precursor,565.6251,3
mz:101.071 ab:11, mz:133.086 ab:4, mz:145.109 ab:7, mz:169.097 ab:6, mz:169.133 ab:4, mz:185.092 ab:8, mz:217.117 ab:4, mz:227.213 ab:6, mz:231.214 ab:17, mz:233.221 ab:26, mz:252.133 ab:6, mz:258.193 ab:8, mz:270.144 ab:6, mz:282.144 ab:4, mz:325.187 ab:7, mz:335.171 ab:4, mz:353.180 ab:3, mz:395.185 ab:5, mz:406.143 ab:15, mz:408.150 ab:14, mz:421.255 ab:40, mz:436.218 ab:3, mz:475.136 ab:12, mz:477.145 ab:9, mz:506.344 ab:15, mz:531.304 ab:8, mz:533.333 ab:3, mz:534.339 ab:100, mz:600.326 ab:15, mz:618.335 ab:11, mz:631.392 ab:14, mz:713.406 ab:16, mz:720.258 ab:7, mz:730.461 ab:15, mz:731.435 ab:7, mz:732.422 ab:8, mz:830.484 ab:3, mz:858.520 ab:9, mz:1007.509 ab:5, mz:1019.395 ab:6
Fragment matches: y2 +TP = 217.12, b1 +(+144.10)-I = 258.19, b2 +Y = 421.26, b3 +I = 534.34, b4 +P = 631.39, b5 +V = 730.46, b6 +Q = 858.52, b7 +C(+45.99) = 1007.51, a3 = 506.34, int(PVQ) = 325.19, imm Q = 101.07, whole tag = 145.11
Best hit: (+144.10)-IYIPVQC(+45.99)PTTATTP
Certainty: very high
Chemical formula: C73[13C]3H123N16[15N]O22S2
Monoisotopic mass: 1693.8541 Da
Precursor mass error: -0.4 ppm
Cleavages seen: 8 of 13
Residues the ladder does not order: P8-T12, T13-P14

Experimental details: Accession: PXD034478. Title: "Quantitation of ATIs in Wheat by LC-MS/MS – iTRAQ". Organisms in this study: Triticum aestivum and Triticum turgidum subsp. durum. Experimental condition: material: wholemeal flour (grain); extract: total extractable protein (50% 1-propanol, Tris-HCl, DTT), tryptic peptides; itraq mix: control cultivar (114, 116) and ATI-silenced line (115, 117). Proteolysis was carried out with trypsin. Spectrometer: Q Exactive HF.